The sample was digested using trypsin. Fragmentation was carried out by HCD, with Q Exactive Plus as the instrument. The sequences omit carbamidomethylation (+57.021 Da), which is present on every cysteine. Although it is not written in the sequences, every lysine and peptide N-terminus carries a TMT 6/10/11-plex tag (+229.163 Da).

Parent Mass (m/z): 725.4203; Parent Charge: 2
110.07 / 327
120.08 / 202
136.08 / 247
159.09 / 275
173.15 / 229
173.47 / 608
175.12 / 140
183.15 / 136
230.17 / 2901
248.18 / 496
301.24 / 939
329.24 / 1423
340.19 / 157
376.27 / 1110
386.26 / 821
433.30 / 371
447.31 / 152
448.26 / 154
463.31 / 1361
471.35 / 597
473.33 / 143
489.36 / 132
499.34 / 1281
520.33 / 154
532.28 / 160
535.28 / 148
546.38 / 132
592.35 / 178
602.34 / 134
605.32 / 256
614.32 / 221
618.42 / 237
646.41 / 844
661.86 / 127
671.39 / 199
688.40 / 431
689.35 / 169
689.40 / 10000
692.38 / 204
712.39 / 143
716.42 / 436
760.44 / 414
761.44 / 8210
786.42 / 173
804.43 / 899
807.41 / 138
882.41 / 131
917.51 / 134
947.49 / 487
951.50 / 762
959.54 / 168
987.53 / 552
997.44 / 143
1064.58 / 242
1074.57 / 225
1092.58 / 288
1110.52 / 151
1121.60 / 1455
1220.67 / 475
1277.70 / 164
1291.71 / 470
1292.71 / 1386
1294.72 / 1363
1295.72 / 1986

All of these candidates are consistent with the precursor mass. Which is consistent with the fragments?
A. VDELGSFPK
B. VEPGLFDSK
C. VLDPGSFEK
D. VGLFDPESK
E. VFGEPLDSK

Pick D, VGLFDPESK. How many b and y ions does each candidate match? 5 for A, 7 for B, 4 for C, 15 for D and 7 for E.

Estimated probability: 0.99
Fragment assignments:
376.27	y1
463.31	y2
592.35	y3
689.40	y4
804.43	y5
951.50	y6
1064.58	y7
1121.60	y8
329.24	b1
386.26	b2
499.34	b3
646.41	b4
761.44	b5
987.53	b7
1074.57	b8
671.39	y4-H2O
786.42	y5-H2O
301.24	a1
471.35	a3
618.42	a4
959.54	a7
716.42	parent-H2O(2+)
120.08	F immonium
230.17	whole tag